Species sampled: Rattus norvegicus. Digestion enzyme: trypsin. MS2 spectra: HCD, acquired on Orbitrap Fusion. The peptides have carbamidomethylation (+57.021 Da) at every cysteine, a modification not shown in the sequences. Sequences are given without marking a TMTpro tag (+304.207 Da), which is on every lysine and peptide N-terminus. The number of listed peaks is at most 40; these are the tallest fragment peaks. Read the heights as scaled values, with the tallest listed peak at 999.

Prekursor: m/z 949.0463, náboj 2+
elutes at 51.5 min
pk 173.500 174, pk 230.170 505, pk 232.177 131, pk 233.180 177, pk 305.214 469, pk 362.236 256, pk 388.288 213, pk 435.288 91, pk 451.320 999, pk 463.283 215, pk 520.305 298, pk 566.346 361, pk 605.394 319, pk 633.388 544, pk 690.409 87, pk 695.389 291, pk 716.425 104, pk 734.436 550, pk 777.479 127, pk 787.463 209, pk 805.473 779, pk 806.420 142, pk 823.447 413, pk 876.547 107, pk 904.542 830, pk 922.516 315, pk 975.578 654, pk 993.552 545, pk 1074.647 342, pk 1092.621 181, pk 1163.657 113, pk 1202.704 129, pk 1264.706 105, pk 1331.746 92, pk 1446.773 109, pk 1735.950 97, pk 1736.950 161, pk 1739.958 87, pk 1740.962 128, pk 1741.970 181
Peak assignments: cleaved tag 305.214; b1 362.236; a2 435.288; y1 451.320; b2 463.283; b3 520.305; y2 566.346; a4 605.394; b4 633.388; y3 695.389; b5-H2O 716.425; b5 734.436; a6 777.479; b6-H2O 787.463; b6 805.473; y4-NH3 806.420; y4 823.447; a7 876.547; b7 904.542; y5 922.516; b8 975.578; y6 993.552; b9 1074.647; y7 1092.621; y8 1163.657; b10 1202.704; y9 1264.706; b11 1331.746; b12 1446.773
Likeliest peptide: GTGLTAVAVQEDK [confident]
Modified residues: only the fixed ones
Elemental formula: C70[13C]14H143N17[15N]4O27
Calculated mass: 1896.0813 Da
Share of listed intensity explained: 83%
Residues whose order the peaks leave open: none